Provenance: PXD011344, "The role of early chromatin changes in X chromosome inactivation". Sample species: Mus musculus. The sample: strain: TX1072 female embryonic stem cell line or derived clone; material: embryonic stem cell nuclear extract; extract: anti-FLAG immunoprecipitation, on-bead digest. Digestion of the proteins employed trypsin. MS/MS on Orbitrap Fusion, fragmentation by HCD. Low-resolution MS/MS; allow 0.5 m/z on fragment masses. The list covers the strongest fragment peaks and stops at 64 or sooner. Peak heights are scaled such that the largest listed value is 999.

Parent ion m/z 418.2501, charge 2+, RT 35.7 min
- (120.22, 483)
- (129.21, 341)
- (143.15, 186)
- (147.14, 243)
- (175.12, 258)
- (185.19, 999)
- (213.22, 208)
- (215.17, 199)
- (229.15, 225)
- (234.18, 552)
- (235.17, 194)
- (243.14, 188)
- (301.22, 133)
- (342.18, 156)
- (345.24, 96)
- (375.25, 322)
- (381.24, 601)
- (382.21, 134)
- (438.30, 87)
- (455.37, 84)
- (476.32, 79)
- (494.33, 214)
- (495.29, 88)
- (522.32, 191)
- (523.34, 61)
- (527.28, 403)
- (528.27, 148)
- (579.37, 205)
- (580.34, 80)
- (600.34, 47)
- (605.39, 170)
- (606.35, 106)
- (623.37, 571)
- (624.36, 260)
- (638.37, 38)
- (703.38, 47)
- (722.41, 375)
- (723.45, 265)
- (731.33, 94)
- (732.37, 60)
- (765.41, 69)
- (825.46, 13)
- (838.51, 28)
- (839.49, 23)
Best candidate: IVEIFSK
Confidence: 99%
Chemical formula: C40H66N8O11
Intensity explained: 60%
Bond coverage: 6 of 6
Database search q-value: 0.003
Termini: one end was not made by the enzyme
Order taken from the database: none
Peak labels: 120.22 = imm F | 129.21 = y1-H2O | 147.14 = y1 | 185.19 = a2 | 213.22 = b2 | 234.18 = y2 | 342.18 = b3 | 381.24 = y3 | 382.21 = y3 iso1 | 455.37 = b4 | 476.32 = y4-H2O | 494.33 = y4 | 495.29 = y4 iso1 | 605.39 = y5-H2O | 623.37 = y5 | 624.36 = y5 iso1 | 722.41 = y6